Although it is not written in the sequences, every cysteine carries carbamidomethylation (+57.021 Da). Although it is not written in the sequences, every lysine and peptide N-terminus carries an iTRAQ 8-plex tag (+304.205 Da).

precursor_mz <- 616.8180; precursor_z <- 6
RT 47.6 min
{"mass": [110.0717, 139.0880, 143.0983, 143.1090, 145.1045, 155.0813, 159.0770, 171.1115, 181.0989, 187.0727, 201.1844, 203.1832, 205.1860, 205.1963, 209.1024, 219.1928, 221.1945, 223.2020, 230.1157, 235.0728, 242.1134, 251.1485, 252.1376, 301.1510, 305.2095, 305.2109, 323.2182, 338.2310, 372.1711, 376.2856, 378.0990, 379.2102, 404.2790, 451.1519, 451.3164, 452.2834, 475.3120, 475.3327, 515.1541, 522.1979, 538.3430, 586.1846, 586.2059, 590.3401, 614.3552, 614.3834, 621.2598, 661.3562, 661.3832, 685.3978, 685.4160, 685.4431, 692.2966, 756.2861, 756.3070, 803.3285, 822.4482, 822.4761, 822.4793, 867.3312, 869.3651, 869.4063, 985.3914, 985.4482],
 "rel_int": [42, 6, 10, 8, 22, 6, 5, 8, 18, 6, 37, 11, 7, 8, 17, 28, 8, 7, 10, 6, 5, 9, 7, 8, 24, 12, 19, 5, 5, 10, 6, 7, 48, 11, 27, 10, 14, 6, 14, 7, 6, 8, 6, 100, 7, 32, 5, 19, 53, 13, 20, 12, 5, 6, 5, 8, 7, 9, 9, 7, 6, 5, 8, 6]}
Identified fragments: 451.32 (y1); 614.38 (y2); 685.42 (y3); 822.48 (y4); 404.28 (b1); 475.31 (b2); 590.34 (b3); 661.38 (b4); 376.29 (a1); 301.15 (TQA internal); 379.21 (AVAH internal); 515.15 (HM[Oxidation]DD internal); 110.07 (Imm-H); 305.21 (whole tag)
Proposed sequence: VADALTQAVAHM[Oxidation]DDLPTAM[Oxidation]SALSDLHAYK
Est. probability: 90%
Modifications: oxidation on M12 and oxidation on M19 | Elemental formula: C146[13C]14H259N41[15N]2O52S2 | Cleavages seen: 8 of 28 | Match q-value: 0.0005 | Measured neutral mass: 3694.864 Da | Order not shown by the fragments: L5-L25

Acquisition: Sample organism: Felis catus. The sample: time: 7 days post-infection. Digestion: trypsin. Which instrument? TripleTOF 5600.